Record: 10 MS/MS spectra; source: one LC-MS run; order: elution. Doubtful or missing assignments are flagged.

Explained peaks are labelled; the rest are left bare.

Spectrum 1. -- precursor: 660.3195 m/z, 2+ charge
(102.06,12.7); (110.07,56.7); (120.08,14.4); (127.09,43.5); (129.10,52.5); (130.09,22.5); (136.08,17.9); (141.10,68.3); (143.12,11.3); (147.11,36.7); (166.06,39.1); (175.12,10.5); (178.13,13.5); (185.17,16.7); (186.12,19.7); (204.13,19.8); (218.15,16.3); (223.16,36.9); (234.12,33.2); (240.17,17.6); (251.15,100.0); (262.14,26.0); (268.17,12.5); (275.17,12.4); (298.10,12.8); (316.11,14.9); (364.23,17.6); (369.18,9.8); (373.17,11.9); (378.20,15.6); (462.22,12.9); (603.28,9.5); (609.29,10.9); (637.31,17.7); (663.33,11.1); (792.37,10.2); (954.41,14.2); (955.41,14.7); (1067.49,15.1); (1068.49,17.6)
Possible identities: not identified

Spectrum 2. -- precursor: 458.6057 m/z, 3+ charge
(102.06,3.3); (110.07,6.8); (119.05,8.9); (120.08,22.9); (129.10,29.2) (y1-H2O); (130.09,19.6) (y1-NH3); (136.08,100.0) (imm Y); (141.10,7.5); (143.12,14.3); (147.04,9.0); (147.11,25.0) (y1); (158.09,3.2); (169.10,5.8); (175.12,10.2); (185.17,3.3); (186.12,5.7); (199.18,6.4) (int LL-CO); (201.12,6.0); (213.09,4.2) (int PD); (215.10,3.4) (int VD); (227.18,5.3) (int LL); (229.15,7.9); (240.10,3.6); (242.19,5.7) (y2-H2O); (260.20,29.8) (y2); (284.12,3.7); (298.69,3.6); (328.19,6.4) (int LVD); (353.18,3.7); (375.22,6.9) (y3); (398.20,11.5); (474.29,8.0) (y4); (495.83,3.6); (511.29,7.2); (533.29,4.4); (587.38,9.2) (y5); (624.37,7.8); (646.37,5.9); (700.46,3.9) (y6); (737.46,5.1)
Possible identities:
* [Carbamidomethyl]-YPDKLLLVDLK (0.70)

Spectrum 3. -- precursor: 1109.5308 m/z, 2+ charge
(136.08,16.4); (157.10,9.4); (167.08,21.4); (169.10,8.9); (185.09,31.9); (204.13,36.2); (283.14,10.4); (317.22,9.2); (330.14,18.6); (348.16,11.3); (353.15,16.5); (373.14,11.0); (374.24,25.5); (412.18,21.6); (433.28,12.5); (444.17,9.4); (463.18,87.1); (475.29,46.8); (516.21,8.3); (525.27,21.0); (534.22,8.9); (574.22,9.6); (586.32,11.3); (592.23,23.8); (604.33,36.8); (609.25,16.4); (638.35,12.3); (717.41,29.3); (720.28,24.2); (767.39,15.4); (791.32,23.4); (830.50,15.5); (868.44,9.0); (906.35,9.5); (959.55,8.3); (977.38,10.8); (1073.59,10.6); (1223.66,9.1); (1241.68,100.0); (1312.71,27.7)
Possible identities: no peptide assigned

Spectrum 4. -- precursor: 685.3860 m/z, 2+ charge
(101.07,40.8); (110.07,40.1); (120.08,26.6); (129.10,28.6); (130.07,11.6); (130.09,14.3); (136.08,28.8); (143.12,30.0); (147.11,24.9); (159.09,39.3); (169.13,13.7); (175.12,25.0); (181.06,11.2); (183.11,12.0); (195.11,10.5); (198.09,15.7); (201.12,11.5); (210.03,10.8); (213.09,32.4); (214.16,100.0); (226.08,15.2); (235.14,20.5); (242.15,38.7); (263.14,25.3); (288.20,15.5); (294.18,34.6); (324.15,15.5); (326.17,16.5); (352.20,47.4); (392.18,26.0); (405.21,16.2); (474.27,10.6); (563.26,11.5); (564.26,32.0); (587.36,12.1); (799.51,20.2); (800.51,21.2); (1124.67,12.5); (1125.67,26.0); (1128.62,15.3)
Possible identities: none found

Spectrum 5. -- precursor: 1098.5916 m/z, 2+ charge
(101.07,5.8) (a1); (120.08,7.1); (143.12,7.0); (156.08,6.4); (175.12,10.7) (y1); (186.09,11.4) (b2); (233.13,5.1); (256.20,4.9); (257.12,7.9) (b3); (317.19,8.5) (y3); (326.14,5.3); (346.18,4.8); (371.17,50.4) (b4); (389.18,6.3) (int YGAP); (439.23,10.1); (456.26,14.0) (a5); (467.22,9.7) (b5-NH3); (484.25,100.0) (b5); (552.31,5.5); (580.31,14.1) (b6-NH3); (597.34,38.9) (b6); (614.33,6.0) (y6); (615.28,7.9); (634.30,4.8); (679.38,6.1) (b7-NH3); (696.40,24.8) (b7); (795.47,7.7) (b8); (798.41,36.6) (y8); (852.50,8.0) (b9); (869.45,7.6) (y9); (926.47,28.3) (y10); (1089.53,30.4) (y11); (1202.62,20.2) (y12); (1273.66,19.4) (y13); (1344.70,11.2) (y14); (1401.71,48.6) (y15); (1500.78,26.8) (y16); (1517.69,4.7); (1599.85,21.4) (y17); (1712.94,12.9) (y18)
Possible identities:
* [Carbamidomethyl]-AGANIIVVGAAIYGAPSPAEAAR (0.70)

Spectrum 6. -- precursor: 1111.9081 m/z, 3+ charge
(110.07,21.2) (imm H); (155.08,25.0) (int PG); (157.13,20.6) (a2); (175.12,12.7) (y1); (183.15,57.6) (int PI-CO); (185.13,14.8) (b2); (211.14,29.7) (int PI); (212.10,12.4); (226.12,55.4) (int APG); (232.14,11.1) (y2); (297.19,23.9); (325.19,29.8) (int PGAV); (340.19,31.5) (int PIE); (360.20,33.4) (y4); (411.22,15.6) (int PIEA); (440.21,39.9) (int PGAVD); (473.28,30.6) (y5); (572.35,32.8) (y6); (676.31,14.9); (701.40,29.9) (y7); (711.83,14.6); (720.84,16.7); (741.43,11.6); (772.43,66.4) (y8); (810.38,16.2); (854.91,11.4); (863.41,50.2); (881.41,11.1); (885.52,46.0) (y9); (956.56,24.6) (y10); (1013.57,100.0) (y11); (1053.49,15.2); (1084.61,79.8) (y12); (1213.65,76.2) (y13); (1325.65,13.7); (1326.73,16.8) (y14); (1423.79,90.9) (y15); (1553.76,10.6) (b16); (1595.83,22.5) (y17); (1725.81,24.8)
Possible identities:
* LAPGAVDYLEAHGTGTALGDPIEAGALAEVLGAGR picked at isotope +1 (0.99)

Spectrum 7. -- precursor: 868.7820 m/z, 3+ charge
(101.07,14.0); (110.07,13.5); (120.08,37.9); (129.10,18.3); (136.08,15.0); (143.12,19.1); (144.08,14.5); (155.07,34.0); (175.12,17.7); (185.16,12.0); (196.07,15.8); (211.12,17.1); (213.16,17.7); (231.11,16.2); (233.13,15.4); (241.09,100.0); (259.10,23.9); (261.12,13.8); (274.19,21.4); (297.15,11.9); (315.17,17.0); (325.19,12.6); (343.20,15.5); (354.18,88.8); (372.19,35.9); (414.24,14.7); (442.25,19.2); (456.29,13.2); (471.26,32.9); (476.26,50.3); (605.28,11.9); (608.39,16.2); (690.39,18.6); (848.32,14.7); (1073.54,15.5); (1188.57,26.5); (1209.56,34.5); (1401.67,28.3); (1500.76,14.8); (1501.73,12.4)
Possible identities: unknown

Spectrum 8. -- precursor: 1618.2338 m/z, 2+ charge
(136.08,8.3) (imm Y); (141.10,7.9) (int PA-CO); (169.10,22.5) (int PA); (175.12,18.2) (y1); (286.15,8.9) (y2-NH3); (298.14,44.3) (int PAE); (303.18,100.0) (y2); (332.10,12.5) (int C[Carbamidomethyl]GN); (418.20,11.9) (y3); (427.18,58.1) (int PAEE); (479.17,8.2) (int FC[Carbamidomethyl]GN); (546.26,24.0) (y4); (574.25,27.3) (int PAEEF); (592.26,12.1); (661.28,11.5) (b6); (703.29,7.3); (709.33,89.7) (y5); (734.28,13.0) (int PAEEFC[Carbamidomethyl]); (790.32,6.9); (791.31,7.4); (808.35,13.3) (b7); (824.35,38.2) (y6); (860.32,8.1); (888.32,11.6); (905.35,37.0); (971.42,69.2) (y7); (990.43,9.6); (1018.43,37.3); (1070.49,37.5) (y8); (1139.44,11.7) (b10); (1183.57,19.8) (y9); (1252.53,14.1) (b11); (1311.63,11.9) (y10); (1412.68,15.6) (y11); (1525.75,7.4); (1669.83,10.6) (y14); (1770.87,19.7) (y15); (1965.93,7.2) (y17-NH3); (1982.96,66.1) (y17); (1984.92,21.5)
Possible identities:
* AYPAEEFC[Carbamidomethyl]GNIPDTGSLTQLVFDYQDQR picked at isotope +1 (0.99)

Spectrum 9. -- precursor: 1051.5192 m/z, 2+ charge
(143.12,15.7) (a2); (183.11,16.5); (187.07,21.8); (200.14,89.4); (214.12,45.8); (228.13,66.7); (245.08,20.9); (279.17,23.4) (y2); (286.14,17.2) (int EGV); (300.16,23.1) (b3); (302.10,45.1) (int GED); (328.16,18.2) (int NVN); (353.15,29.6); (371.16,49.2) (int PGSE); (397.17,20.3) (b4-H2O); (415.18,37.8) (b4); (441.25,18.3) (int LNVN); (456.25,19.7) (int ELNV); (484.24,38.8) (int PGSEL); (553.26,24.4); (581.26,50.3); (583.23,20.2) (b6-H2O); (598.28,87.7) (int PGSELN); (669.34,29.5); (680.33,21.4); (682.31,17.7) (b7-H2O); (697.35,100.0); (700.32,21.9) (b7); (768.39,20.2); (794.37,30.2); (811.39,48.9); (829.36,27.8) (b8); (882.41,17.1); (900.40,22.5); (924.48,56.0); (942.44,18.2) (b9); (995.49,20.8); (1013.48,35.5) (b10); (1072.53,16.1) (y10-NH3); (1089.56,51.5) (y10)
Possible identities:
* LGEDEGVELAPGSELNVNLF (0.90)

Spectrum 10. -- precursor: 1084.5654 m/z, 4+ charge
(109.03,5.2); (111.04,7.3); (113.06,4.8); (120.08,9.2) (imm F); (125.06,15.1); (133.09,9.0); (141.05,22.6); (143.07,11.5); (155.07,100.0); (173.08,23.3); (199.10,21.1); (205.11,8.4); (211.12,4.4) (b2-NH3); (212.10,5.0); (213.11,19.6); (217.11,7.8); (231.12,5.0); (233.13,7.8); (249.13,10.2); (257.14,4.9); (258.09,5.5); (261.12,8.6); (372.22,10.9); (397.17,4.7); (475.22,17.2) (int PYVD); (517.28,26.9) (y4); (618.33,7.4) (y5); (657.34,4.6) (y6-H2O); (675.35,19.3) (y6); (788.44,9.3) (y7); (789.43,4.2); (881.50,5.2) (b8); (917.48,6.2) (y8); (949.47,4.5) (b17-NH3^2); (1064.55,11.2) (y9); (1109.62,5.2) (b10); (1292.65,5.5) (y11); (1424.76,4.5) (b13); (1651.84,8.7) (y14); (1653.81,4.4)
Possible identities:
* ARPLIQMALDSLDFNQTVALADQVAPYVDIFEIGTPC[Carbamidomethyl]IK picked at isotope +2 (0.70)
* ARPLIQMALDSLDFDQTVALADKVAPYVDIFEIGTPC[Carbamidomethyl]IK picked at isotope +1 (0.20)

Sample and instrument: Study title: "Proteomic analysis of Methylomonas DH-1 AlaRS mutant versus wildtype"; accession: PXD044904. Organism(s): Methylomonas sp. Sample details: strain: DH-1; material: cells; medium: nitrate mineral salts medium with 20% methane. Digestion protease: trypsin. The peptide ions were fragmented by HCD; the mass spectrometer was Q Exactive Plus.